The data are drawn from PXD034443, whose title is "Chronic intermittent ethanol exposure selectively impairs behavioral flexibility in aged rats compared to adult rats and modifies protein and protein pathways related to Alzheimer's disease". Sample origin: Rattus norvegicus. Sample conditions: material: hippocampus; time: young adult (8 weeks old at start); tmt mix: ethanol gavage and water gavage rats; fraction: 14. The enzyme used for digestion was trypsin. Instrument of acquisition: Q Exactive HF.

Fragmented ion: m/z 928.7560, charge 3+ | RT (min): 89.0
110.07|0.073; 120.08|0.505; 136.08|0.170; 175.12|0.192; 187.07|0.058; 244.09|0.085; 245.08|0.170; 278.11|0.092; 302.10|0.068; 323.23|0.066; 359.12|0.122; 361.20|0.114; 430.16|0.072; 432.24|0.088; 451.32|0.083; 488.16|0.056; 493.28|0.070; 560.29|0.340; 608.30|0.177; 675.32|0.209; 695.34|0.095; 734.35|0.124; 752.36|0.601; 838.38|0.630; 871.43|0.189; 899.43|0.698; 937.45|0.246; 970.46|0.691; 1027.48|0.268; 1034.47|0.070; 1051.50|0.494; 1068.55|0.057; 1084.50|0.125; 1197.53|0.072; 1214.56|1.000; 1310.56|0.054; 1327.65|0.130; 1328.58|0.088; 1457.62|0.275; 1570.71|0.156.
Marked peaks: 175.12 [y1], 361.20 [y2], 432.24 [y3], 560.29 [y4], 675.32 [y5], 838.38 [y6], 937.45 [y7], 1051.50 [y8], 1214.56 [y9], 1327.65 [y10], 493.28 [b2], 608.30 [b3], 695.34 [b4], 752.36 [b5], 899.43 [b6], 970.46 [b7], 1027.48 [b8], 1084.50 [b9], 1328.58 [b11], 1457.62 [b12], 1570.71 [b13], 1034.47 [y8-NH3], 1197.53 [y9-NH3], 734.35 [b5-H2O], 1310.56 [b11-H2O], 871.43 [a6], 187.07 [int. GE], 244.09 [int. DQ], 245.08 [int. ED], 278.11 [int. YN], 302.10 [int. GED], 359.12 [int. GGED], 120.08 [immonium F], 136.08 [immonium Y]
Suggested sequence: (+304.21)-GMDSGFAGGEDEIYNVYDQAWR (prob. 99%)
Molecular formula: C116[13C]7H175N29[15N]2O41S
Matched intensity: 95%
Cleavages seen: 19 of 21
Measured neutral mass: 2783.246 Da